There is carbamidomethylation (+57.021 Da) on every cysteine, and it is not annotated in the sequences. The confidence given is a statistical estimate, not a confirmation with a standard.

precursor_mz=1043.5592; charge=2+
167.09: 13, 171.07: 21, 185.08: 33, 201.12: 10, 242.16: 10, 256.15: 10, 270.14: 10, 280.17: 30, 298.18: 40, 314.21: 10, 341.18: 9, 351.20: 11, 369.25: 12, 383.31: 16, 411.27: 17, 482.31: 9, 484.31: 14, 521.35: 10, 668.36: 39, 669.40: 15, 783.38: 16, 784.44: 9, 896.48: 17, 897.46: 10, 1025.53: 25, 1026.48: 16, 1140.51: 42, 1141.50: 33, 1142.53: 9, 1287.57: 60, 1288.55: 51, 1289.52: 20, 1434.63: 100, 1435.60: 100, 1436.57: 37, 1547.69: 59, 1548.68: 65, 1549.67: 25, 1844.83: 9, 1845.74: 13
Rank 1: AVAPSIIFFDELDALAVER[Label:13C(6)15N(4)], 99%
Modified residues: a heavy SILAC label on R19; Precursor error: +0.8 ppm; Intensity explained: 75%; Bonds covered: 13 of 18; Protein match: ATPase family gene 2 protein homolog A (AFG2A, Q8NB90); Species: Homo sapiens; Precursor neutral mass: 2085.104 Da
Explained peaks: y1-18 = 167.09; b2 = 171.07; y1 = 185.08; b3 = 242.16; y2 = 314.21; y4 = 484.31; b6-18 = 521.35; y6 = 668.36; y6 iso1 = 669.40; y7 = 783.38; y7 iso1 = 784.44; y8 = 896.48; y8 iso1 = 897.46; y9 = 1025.53; y9 iso1 = 1026.48; y10 = 1140.51; y10 iso1 = 1141.50; y11 = 1287.57; y11 iso1 = 1288.55; y12 = 1434.63; y12 iso1 = 1435.60; y13 = 1547.69; y13 iso1 = 1548.68; y16 = 1844.83; y16 iso1 = 1845.74

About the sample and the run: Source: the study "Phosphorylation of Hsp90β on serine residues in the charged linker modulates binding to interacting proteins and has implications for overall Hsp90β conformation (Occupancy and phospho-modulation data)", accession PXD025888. The biological material was derived from Homo sapiens. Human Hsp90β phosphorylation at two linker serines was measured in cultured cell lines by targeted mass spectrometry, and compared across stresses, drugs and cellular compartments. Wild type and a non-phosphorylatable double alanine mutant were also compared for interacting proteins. The mass spectrometer used for acquisition was Orbitrap Fusion. Fragment m/z values are accurate only to about 0.5.